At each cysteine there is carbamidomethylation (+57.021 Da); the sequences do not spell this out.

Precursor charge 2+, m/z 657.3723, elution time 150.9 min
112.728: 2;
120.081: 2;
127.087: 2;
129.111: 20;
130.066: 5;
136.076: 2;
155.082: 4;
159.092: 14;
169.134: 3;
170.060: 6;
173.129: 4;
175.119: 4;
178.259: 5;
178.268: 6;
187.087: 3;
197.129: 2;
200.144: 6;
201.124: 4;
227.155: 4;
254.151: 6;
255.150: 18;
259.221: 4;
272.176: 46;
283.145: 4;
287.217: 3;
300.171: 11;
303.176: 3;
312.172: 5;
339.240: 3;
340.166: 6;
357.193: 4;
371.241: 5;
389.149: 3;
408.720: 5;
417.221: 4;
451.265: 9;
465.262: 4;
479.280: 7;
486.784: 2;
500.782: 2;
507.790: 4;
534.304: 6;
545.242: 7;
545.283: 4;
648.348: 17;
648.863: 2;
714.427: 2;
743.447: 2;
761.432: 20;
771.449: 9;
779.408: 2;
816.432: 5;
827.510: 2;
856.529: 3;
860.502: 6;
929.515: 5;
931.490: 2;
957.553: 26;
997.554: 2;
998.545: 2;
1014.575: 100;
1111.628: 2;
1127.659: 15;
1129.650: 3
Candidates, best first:
* WLGPVLNYVPR: firm, 99%
Molecular formula: C64H96N16O14
Theoretical neutral mass: 1312.7292 Da
Precursor mass error: +0.7 ppm
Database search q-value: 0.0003
Protein: Methionine synthase (metH, Q2K667)
Position in protein: 1251-1261
Organism: Rhizobium etli
Order taken from the database: none
Peaks accounted for: 175.119 [y1]; 272.176 [y2]; 371.241 [y3]; 534.304 [y4]; 648.348 [y5]; 761.432 [y6]; 860.502 [y7]; 957.553 [y8]; 479.280 [y8^2]; 1014.575 [y9]; 507.790 [y9^2]; 1127.659 [y10]; 300.171 [b2]; 357.193 [b3]; 997.554 [y9-NH3]; 648.863 [p-NH3^2]; 127.087 [internal GP-CO]; 155.082 [internal GP]; 169.134 [internal PV-CO]; 197.129 [internal PV]; 254.151 [internal GPV]; 136.076 [imm Y]; 159.092 [imm W]

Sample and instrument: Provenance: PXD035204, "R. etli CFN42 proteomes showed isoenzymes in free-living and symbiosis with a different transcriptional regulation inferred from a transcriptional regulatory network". Organism(s): Rhizobium etli CFN 42. Sample conditions: strain: CFN42; material: free-living cells; setting: free-living culture; time: 6 h growth; medium: minimal medium with ammonium chloride and succinate. Protease: trypsin. Acquisition: HCD on LTQ.